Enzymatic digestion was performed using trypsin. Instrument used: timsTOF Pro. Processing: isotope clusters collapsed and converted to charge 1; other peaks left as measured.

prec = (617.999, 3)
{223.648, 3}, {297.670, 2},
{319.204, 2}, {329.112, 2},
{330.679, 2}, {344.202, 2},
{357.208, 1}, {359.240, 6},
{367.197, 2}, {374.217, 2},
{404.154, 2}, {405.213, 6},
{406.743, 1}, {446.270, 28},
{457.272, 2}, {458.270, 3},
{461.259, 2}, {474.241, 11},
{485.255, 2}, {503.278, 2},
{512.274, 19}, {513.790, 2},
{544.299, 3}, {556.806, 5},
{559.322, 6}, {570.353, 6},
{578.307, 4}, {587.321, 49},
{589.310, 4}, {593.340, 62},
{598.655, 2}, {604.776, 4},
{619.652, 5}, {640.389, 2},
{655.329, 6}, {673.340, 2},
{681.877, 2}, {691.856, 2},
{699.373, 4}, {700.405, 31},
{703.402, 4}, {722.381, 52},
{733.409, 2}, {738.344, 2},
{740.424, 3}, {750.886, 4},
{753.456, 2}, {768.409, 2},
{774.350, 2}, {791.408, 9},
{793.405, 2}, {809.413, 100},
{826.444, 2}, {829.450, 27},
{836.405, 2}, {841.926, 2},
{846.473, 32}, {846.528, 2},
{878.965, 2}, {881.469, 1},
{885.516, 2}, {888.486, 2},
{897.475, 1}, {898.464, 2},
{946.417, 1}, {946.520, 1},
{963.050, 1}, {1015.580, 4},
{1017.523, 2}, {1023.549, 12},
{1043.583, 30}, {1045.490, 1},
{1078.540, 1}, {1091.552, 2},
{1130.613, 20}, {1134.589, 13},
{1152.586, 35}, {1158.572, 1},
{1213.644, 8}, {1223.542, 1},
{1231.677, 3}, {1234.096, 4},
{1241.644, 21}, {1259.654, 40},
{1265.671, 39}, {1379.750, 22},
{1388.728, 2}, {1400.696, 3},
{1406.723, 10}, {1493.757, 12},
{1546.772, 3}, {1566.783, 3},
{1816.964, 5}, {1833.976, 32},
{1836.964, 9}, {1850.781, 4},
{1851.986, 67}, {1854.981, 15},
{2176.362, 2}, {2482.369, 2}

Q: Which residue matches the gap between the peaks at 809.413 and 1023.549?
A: Gap: 214.136 | Match: lysine (K) with hydroxyisobutyrylation | Residue mass: 214.132

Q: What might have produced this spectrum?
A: KDMVILEK[hydroxyisobutyryl]SEFSALR
Reliability: fairly high

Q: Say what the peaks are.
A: 344.20 = internal-MVI, 359.24 = y3, 405.21 = y7++, 446.27 = y4, 474.24 = b4, 503.28 = y8-H2O++, 512.27 = y8++, 544.30 = internal-LEK[hydroxyisobutyryl]S, 556.81 = b9-H2O++, 570.35 = internal-ILEK[hydroxyisobutyryl], 587.32 = b5, 593.34 = y5, 700.41 = b6, 722.38 = y6, 791.41 = y7-H2O, 809.41 = y7, 829.45 = b7, 1015.58 = a8, 1023.55 = y8, 1043.58 = b8, 1130.61 = b9, 1134.59 = y9-H2O, 1152.59 = y9, 1241.64 = b10-H2O, 1259.65 = b10, 1265.67 = y10, 1388.73 = b11-H2O, 1406.72 = b11, 1493.76 = b12, 1546.77 = b13-H2O, 1851.99 = precursor

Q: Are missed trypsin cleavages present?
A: The sequence shows 1: after K1.

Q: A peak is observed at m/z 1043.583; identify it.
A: Peak m/z 1043.583 -> b8: the first 8 residues (KDMVILEK), charge 1+.

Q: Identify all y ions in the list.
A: y3, y4, y5, y6, y7, y8, y9 and y10.